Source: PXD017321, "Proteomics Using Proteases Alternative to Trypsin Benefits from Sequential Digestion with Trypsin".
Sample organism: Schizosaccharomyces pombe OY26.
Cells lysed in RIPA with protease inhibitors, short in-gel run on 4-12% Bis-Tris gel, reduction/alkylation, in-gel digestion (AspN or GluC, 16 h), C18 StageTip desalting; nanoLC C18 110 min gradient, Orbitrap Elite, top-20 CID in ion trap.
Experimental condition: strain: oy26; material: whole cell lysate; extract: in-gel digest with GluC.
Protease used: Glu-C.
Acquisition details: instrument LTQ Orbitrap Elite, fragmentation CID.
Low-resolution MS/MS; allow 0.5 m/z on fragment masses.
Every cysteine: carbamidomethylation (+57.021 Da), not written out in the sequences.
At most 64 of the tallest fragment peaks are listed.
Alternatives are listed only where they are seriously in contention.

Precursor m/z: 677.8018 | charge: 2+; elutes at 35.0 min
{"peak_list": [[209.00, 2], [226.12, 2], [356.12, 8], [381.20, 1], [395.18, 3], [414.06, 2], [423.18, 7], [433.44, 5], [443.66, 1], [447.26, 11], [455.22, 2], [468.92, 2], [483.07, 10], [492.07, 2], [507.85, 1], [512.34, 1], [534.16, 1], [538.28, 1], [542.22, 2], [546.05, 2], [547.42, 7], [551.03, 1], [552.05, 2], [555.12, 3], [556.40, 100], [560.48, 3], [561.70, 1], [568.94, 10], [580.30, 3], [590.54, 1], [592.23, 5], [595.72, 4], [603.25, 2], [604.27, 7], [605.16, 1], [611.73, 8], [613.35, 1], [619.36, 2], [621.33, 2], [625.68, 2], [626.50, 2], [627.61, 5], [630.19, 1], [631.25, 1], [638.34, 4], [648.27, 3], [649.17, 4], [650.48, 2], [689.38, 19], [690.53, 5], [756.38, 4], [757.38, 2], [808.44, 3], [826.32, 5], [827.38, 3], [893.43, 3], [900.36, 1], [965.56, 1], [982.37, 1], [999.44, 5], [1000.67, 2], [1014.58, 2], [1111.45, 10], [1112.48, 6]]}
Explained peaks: [(356.12, "y3 +HAE"), (455.22, "y4 +V"), (592.23, "y5 +H"), (689.38, "y6 +P"), (826.32, "y7 +H"), (1111.45, "y10 +PGM"), (556.40, "y10++"), (900.36, "b8"), (999.44, "b9 +V"), (568.94, "b10++ +H"), (808.44, "y7-H2O"), (648.27, "b6-H2O"), (649.17, "b6-NH3"), (690.53, "y6 M+1"), (827.38, "y7 M+1"), (1112.48, "y10 M+1")]
Candidates, best first:
- NEPGMHPHVHAE - 99%
Mods: none; Mass error: +0.5 ppm; Explained intensity: 57%; Cleavages seen: 7 of 11; From protein: Probable sphingolipid long chain base-responsive protein pil1 (pil1, O74960); Protein's organism: Schizosaccharomyces pombe; Neutral mass: 1353.589 Da